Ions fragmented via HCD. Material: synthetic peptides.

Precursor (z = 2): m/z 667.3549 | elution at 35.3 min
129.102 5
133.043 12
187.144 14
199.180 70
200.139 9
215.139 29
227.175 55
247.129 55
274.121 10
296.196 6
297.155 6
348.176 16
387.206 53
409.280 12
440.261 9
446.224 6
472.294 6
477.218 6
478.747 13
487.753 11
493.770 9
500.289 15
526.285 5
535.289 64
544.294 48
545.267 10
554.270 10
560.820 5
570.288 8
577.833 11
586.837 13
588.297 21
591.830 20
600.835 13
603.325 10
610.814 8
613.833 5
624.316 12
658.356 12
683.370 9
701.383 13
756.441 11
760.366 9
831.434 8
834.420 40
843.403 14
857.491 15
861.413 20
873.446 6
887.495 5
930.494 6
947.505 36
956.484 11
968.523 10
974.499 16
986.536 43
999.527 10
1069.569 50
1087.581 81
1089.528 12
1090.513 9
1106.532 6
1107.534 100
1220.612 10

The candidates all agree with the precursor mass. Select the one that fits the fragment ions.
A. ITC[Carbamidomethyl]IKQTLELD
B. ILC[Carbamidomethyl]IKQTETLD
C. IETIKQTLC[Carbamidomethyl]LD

Best fit: B

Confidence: 99%
Interpreted peaks:
y9 1107.53
b9 1087.58
a2 199.18
b9-H2O^2 535.29
y2 247.13
b2 227.18
b3 387.21
b9-H2O 1069.57
b9^2 544.29
b8 986.54
y7 834.42
y8 947.51
internal TL 215.14
b10-H2O^2 591.83
y3 348.18
b4 500.29
b7 857.49
internal TL-CO 187.14
b10^2 600.84
parent-H2O^2 658.36
y9-H2O 1089.53
imm C(cam) 133.04
b6 756.44
y10 1220.61
b8-H2O 968.52
y9-H2O^2 545.27
internal LC[Carbamidomethyl] 274.12
y9^2 554.27
b8^2 493.77
y9-NH3 1090.51
y10^2 610.81
a4 472.29
y4 477.22